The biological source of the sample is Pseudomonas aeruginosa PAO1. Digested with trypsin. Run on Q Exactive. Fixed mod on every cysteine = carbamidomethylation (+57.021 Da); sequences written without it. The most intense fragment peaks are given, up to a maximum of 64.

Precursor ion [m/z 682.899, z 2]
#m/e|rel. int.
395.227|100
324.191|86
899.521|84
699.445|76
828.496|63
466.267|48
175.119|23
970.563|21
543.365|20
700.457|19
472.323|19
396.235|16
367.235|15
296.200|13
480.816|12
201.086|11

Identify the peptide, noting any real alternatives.
1) [Gln->pyro-Glu]-QLVAAAEGVAALIR	very strong

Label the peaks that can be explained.
175.119,y1
201.086,internal AE
296.200,a3
324.191,b3
367.235,a4
395.227,b4
466.267,b5
472.323,y4
543.365,y5
699.445,y7
828.496,y8
899.521,y9
970.563,y10

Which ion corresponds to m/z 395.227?
The ion observed at m/z 395.227 is b4. It represents the first 4 residues (QLVA), charge 1+.

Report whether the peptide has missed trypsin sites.
None.